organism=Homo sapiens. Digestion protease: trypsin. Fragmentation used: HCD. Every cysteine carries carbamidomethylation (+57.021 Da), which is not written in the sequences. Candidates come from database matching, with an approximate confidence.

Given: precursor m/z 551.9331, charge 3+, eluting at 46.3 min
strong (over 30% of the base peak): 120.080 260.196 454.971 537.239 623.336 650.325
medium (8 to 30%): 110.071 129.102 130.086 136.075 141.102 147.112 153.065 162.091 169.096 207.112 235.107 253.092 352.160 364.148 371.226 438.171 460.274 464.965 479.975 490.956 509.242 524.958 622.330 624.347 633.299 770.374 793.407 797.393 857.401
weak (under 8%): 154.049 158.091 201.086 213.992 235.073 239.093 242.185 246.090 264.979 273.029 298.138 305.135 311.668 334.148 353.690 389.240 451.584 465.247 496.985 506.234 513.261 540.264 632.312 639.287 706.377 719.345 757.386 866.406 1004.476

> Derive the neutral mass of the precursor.
Applying (m/z − 1.00728) × 3 yields 1652.777 Da.

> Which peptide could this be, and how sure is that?
1. NAHDVLFSM[Oxidation]YAELK (0.99)

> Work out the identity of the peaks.
110.071 (Imm-H), 120.080 (Imm-F), 129.102 (y1-H2O), 130.086 (y1-NH3), 136.075 (Imm-Y), 147.112 (y1), 158.091 (a2), 201.086 (internal AE), 207.112 (internal FS-CO), 235.073 (internal SM[Oxidation]), 235.107 (internal FS), 242.185 (y2-H2O), 253.092 (internal HD), 260.196 (y2), 305.135 (b3-H2O), 352.160 (internal HDV), 364.148 (internal YAE), 371.226 (y3-H2O), 389.240 (y3), 438.171 (b4), 460.274 (y4), 465.247 (internal HDVL), 509.242 (a5), 537.239 (b5), 622.330 (a6), 623.336 (y5), 632.312 (b6-H2O), 633.299 (b6-NH3), 650.325 (b6), 706.377 (y6-CH4SO), 770.374 (y6), 793.407 (y7-CH4SO), 797.393 (b7), 857.401 (y7), 866.406 (b8-H2O), 1004.476 (y8)